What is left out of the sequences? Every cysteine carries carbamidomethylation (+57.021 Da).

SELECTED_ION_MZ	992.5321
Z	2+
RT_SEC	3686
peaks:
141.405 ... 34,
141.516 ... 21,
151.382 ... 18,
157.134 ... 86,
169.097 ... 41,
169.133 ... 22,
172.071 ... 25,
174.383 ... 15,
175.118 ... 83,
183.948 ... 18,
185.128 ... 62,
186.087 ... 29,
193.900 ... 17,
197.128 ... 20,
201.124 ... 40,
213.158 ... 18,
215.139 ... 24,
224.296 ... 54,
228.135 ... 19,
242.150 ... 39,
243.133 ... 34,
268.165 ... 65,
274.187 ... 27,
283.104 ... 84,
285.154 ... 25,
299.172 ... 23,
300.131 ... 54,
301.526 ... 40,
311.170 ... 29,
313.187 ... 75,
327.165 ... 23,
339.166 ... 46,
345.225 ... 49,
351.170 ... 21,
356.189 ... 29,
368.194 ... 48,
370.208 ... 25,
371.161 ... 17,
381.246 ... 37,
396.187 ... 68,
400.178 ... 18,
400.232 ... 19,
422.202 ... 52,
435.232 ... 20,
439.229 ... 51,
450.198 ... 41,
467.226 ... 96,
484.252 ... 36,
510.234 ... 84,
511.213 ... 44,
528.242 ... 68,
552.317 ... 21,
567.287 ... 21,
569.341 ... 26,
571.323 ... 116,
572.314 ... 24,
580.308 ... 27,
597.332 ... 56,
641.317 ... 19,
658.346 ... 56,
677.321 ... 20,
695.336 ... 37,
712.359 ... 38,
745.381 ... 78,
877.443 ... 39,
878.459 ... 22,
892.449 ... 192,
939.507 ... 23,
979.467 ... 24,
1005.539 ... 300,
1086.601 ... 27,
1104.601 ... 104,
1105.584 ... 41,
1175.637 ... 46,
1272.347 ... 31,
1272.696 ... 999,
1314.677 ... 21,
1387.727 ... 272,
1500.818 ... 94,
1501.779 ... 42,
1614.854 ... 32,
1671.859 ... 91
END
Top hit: ALQGNLDPAVLFSSPEAVR, probability 0.99
Elemental formula: C88H142N24O28; Calculated mass: 1983.0425 Da; Precursor mass error: +3.6 ppm; Explained intensity: 71%; Backbone bonds with an ion: 16 of 18
Peaks accounted for: {"y1+ +R": 175.118, "y2+ +V": 274.187, "y3+ +A": 345.225, "y5+ +PE": 571.323, "y6+ +S": 658.346, "y7+ +S": 745.381, "y8+ +F": 892.449, "y9+ +L": 1005.539, "y10+ +V": 1104.601, "y11+ +A": 1175.637, "y12+ +P": 1272.696, "y13+ +D": 1387.727, "y14+ +L": 1500.818, "y15+ +N": 1614.854, "y16+ +G": 1671.859, "b2+ +AL": 185.128, "b3+ +Q": 313.187, "b4+ +G": 370.208, "b5+ +N": 484.252, "b6+ +L": 597.332, "b7+ +D": 712.359, "y6-NH3+": 641.317, "y10-H2O+": 1086.601, "b5-NH3+": 467.226, "b6-NH3+": 580.308, "b7-NH3+": 695.336, "a2+": 157.134, "a6+": 569.341, "internal PA": 169.097, "internal GN": 172.071, "internal QG": 186.087, "internal VL": 213.158, "internal NL": 228.135, "internal LQ": 242.150, "internal PAV": 268.165, "internal GNL": 285.154, "internal LQG": 299.172, "internal QGN": 300.131, "internal PAVL": 381.246}

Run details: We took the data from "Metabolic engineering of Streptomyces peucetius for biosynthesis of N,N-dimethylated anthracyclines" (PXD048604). Biological source: Streptomyces peucetius subsp. caesius. The proteins underwent trypsin digestion. Peptides were fragmented with HCD and the spectra were recorded on Q Exactive HF.